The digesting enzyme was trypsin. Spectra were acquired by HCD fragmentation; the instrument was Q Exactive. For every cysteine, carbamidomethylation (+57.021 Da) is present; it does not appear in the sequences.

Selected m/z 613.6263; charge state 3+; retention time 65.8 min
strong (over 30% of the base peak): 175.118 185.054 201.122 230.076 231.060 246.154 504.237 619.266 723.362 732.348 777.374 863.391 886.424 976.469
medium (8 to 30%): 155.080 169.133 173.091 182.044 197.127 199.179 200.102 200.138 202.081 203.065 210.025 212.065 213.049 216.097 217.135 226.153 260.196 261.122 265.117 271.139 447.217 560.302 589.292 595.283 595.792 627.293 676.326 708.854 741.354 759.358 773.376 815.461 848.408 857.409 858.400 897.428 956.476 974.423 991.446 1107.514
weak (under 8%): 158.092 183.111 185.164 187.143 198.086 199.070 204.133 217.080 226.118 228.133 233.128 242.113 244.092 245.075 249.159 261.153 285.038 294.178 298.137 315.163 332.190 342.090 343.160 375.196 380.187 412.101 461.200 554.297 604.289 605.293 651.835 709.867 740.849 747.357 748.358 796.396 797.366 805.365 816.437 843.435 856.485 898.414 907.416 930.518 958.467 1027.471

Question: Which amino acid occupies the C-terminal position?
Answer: Arginine, written R.

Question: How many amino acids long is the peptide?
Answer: Its length is 16 residues.

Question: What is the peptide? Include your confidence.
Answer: KPYSEATAQMIDEEAR - high, 99%

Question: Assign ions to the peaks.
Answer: y1 (175.118); y2 (246.154); y3 (375.196); y4 (504.237); y5 (619.266); y6 (732.348); y7 (863.391); y8 (991.446); b2 (226.153); b5 (605.293); b6 (676.326); b7 (777.374); b8 (848.408); b9 (976.469); b10 (1107.514); y1-NH3 (158.092); y8-NH3 (974.423); b7-H2O (759.358); b7-H2O²⁺ (380.187); b9-H2O (958.467)

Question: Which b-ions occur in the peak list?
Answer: b2, b5, b6, b7, b8, b9 and b10.

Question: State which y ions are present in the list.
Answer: y1, y2, y3, y4, y5, y6, y7 and y8.

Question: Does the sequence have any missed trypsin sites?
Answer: No.

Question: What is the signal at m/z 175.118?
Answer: The m/z 175.118 peak is y1, meaning the last residue (R), charge 1+.